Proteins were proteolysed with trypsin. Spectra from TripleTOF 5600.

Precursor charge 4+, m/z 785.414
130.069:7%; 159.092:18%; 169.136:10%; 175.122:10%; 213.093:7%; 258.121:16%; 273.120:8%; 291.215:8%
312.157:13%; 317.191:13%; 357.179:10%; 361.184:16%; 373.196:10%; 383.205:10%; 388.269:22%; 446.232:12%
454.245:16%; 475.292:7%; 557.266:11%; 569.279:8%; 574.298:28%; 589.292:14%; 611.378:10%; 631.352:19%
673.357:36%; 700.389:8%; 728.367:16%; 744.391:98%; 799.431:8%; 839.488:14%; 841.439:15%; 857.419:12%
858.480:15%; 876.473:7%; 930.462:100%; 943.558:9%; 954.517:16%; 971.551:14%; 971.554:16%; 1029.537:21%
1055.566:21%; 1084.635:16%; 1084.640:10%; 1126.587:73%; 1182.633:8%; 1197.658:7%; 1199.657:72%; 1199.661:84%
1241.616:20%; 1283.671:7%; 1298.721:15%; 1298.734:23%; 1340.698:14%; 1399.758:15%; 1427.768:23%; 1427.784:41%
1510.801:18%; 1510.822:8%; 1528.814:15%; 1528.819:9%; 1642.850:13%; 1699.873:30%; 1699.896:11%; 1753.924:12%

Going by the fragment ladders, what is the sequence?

Neutral mass 3137.627 Da (precursor m/z 785.414, 4+).

y ladder (C-terminus first), start = water + proton (19.018):
y1 175.122: +156.104 = R
y3 317.191: +142.069 = perhaps A + A
y4 446.232: +129.041 = E
y5 574.298: +128.066 = Q
y6 673.357: +99.059 = V
y7 744.391: +71.034 = A
y8 930.462: +186.071 = W
y9 1029.537: +99.075 = V
y10 1126.587: +97.050 = P
y11 1241.616: +115.029 = D
y12 1340.698: +99.082 = V
Step from the final y ion to the whole peptide (MH+): 1797.94 = a stretch of undetermined residues

b ladder, read from the N-terminal end, beginning with a proton (1.007):
b2 361.184: +360.177 = a gap that fits D + T, or E + S, after taking off the terminal +144.10 (order open)
b4 589.292: +228.108 = a gap that fits D + L/I, or E + V, or M + P (order open)
b6 858.480: +269.188 = a gap that fits L/I + R (order open)
b7 971.554: +113.074 = L/I
b8 1084.640: +113.086 = L/I
b9 1199.661: +115.021 = D
b10 1298.734: +99.073 = V
b11 1427.784: +129.050 = E
b12 1528.819: +101.035 = T
b13 1642.850: +114.031 = N

Between the cleavages of b 1642.850 and y 1340.698, by the precursor mass: 156.09 = a gap that fits R, or G + V (order open)

These singly charged ions give only part of the sequence: <gap 360.177><gap 228.108><gap 269.188>LLDVETN<gap 156.09>VDPVWAVQE<gap 142.069>R. L = Leu or Ile.

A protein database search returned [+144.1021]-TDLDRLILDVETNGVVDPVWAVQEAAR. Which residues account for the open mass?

[+144.1021]-TD weighs 360.177, for the gap of 360.177.
LD weighs 228.111, for the gap of 228.108.
RL weighs 269.185, for the gap of 269.188.
GV weighs 156.090, for the gap of 156.09.
AA weighs 142.074, for the gap of 142.069.
Whole peptide: calculated 3137.648 Da, measured 3137.627.

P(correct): 99%
Ions assigned:
- y_1, 175.122
- y_3, 317.191
- y_4, 446.232
- y_5, 574.298
- y_6, 673.357
- y_7, 744.391
- y_8, 930.462
- y_9, 1029.537
- y_10, 1126.587
- y_11, 1241.616
- y_12, 1340.698
- y_22++, 1197.658
- b_2, 361.184
- b_4, 589.292
- b_5++, 373.196
- b_6, 858.480
- b_7, 971.554
- b_8, 1084.640
- b_9, 1199.661
- b_10, 1298.734
- b_11, 1427.784
- b_12, 1528.819
- b_13, 1642.850
- b_14, 1699.896
- b_18++, 1055.566
- y_5-NH3, 557.266
- b_5-NH3, 728.367
- b_6-NH3, 841.439
- b_7-NH3, 954.517
- b_9-NH3, 1182.633
- b_12-H2O, 1510.822
- a_7, 943.558
- internal-WA, 258.121
- internal-TNG, 273.120
- internal-PVW, 383.205
- internal-PVWA, 454.245
- immonium W, 159.092